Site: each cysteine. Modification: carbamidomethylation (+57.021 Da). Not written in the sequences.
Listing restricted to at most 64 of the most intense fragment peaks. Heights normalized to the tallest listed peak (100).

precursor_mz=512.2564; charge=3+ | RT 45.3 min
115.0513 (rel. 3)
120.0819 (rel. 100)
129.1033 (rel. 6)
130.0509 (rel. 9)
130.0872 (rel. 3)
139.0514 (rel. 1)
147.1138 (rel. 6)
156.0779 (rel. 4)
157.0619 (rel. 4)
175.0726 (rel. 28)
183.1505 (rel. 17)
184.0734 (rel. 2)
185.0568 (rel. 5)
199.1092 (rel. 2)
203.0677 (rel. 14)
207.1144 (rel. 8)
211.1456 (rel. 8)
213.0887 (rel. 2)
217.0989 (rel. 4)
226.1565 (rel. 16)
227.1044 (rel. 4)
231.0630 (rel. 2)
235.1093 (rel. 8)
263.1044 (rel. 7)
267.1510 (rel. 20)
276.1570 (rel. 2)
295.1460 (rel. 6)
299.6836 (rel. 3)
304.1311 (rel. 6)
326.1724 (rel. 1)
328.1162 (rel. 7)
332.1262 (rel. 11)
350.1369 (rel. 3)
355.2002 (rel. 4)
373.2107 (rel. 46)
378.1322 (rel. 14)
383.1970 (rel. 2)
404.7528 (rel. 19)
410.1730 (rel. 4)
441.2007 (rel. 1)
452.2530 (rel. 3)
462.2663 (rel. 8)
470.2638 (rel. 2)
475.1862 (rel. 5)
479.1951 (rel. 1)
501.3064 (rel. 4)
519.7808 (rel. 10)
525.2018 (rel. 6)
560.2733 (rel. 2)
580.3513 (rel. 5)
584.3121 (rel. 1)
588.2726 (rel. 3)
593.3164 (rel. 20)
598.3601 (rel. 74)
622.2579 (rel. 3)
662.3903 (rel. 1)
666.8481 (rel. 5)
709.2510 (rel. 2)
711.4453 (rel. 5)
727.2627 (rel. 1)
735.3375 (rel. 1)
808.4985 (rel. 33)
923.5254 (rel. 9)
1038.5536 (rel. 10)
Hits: {"DSFFDDPIPKPEK": "very strong, 99%"}
Mods: none
Elemental formula: C71H103N15O23
Calculated monoisotopic mass: 1533.7351 Da
Share of listed intensity explained: 93%
Order taken from the database: D1-S2
Ion assignments: 120.0819 imm F, 129.1033 y1-H2O, 130.0872 y1-NH3, 147.1138 y1, 175.0726 a2, 183.1505 int PI-CO, 185.0568 b2-H2O, 199.1092 int PE-CO, 203.0677 b2, 207.1144 int SF-CO, 211.1456 int PI, 213.0887 int DP, 217.0989 int SF-H2O, 226.1565 int PK, 227.1044 int PE, 231.0630 int DD, 235.1093 int SF, 263.1044 int FD, 267.1510 int FF-CO, 276.1570 y2, 295.1460 int FF, 299.6836 y5++, 326.1724 int DPI, 328.1162 int DDP, 332.1262 b3-H2O, 350.1369 b3, 355.2002 y3-H2O, 373.2107 y3, 378.1322 int FDD, 404.7528 y7++, 410.1730 int FFD, 441.2007 int DDPI, 452.2530 int PKPE, 462.2663 y8++, 475.1862 int FDDP, 479.1951 b4-H2O, 501.3064 y4, 519.7808 y9++, 525.2018 int FFDD, 580.3513 y5-H2O, 584.3121 y10-H2O++, 593.3164 y10++, 598.3601 y5, 662.3903 int PIPKPE, 666.8481 y11++, 709.2510 b6-H2O, 711.4453 y6, 727.2627 b6, 808.4985 y7, 923.5254 y8, 1038.5536 y9

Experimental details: The origin of the sample is Homo sapiens. The peptide ions were fragmented by HCD.